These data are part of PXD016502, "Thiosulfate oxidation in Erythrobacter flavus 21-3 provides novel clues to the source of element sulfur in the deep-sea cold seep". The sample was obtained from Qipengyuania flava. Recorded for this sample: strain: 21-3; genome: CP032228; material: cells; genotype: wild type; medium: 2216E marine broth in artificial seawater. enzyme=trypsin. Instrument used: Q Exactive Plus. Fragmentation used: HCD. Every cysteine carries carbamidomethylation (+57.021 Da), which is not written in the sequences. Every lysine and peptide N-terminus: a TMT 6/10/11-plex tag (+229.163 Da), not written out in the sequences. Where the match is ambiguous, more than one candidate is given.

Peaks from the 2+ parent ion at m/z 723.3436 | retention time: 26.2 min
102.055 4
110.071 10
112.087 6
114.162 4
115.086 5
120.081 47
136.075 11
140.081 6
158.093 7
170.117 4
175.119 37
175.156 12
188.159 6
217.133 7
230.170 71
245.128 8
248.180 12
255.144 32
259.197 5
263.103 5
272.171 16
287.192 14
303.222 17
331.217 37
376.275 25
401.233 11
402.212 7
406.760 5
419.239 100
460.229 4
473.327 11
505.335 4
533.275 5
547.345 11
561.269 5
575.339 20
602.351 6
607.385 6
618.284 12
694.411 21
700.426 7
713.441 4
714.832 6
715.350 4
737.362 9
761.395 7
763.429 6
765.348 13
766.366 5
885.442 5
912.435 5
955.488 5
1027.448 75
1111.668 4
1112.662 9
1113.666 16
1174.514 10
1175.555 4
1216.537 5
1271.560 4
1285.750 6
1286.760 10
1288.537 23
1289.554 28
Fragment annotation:
- y1, 175.119
- y2, 272.171
- y3, 419.239
- b1, 287.192
- b2, 401.233
- b3, 561.269
- b4, 618.284
- b5, 765.348
- b6, 912.435
- b7, 1027.448
- b8, 1174.514
- b9, 1271.560
- y1-NH3, 158.093
- y2-NH3, 255.144
- y3-NH3, 402.212
- a1, 259.197
- a3, 533.275
- a5, 737.362
- p-NH3++, 714.832
- int(FP-CO), 217.133
- int(FP), 245.128
- int(FD), 263.103
- Imm-R-NH3, 112.087
- Imm-F, 120.081
- intact tag, 230.170
Best candidate: GNCGFFDFPR [0.99]
Modifications: only the fixed ones | Precursor error: -2.4 ppm | Share of listed intensity explained: 57% | Bond coverage: 9 of 9 | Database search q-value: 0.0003 | Order not shown by the fragments: none